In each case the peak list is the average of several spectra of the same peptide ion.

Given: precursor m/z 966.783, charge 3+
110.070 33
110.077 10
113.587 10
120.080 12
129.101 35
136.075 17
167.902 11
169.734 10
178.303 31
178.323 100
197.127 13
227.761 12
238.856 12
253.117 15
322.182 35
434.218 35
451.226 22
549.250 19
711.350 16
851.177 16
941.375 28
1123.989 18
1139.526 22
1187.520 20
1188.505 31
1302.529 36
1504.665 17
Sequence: IAHELM[+15.9949]ADLEKETVDFVDNYDGTEK (highly likely)
Molecular formula: C125H192N30O47S | Calculated mass: 2897.3277 Da | Intensity explained: 52% | Bonds covered: 9 of 24 | Source protein: DNA gyrase subunit A (gyrA, P0AES4)
Identified fragments:
110.070	imm(H)
120.080	imm(F)
129.101	y(1)-H2O
136.075	imm(Y)
322.182	b(3)
434.218	y(4)
451.226	b(4)
549.250	y(5)
711.350	b(6)
941.375	y(8)
1139.526	b(10)
1187.520	y(10)
1302.529	y(11)

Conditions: Source species: Escherichia coli. Fragmentation: HCD.